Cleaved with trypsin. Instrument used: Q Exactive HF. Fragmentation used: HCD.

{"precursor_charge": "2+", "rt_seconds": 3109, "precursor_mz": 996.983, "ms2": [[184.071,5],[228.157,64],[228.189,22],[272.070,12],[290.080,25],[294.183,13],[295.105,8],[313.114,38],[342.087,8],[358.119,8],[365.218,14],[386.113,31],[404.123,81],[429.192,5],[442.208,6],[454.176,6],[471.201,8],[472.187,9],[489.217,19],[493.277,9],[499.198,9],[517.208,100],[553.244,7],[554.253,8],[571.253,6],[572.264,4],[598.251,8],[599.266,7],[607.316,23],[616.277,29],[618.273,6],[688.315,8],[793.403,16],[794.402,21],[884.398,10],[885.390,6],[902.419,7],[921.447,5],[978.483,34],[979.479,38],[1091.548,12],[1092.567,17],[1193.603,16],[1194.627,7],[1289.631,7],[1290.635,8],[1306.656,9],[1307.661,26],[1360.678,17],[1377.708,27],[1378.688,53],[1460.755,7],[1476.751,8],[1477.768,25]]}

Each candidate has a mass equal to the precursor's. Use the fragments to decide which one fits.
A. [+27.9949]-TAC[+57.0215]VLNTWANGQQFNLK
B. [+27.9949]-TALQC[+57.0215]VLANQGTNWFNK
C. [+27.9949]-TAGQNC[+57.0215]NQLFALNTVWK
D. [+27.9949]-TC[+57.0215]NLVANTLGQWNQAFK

D.

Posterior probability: 85%
Interpreted peaks: 294.183 y2 +FK; 365.218 y3 +A; 493.277 y4 +Q; 607.316 y5 +N; 793.403 y6 +W; 921.447 y7 +Q; 978.483 y8 +G; 1091.548 y9 +L; 1306.656 y11 +NT; 1377.708 y12 +A; 1476.751 y13 +V; 290.080 b2 +[+27.9949]-TC[+57.0215]; 404.123 b3 +N; 517.208 b4 +L; 616.277 b5 +V; 902.419 b8 +ANT; 1289.631 y11-NH3; 1360.678 y12-NH3; 272.070 b2-H2O; 386.113 b3-H2O; 499.198 b4-H2O; 884.398 b8-H2O; 885.390 b8-NH3; 979.479 y8 iso1; 1290.635 y11-NH3 iso1